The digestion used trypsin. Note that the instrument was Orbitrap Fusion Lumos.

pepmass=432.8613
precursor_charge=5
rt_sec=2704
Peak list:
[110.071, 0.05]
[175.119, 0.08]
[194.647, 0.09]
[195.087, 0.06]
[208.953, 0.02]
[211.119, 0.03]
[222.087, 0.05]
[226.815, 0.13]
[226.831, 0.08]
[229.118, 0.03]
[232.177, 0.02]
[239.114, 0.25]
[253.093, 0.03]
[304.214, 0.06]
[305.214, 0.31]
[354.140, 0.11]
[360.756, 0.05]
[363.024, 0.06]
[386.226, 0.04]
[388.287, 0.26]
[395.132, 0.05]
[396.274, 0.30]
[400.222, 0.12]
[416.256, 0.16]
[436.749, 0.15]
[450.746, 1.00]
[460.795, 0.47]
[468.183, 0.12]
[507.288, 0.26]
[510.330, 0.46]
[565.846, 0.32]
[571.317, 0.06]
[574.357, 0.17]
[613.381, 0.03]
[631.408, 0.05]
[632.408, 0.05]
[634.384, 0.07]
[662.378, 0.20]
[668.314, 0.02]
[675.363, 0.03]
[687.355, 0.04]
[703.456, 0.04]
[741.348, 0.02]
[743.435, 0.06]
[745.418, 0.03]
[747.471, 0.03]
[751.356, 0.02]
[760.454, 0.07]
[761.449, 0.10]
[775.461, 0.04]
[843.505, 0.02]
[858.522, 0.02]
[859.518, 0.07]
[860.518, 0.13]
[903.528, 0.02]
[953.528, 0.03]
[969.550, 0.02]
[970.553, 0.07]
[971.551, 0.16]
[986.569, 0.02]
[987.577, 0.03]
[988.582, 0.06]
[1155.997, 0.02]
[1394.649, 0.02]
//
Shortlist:
#1 THDNK[+304.2071]LQVEAIK[+304.2071]R (0.99)
Mods: a TMTpro tag on K5 and a TMTpro tag on K12
Chemical formula: C82[13C]14H164N24[15N]4O27
Theoretical neutral mass: 2159.2672 Da
Observed mass: 2159.270 Da
Order not fixed by the main ion series: T1-H2
Identified fragments: {"y1": 175.119, "y2++": 304.214, "y3++": 360.756, "y4++": 396.274, "y5++": 460.795, "y6++": 510.330, "y7++": 574.357, "b2": 239.114, "b3": 354.140, "b4": 468.183, "b5++": 450.746, "b6++": 507.288, "b7++": 571.317, "y7-NH3++": 565.846, "a2": 211.119, "int. VE": 229.118, "int. HD": 253.093, "int. DNK[+304.2071]": 662.378, "int. DNK[+304.2071]L": 775.461, "H immonium": 110.071, "whole tag": 305.214}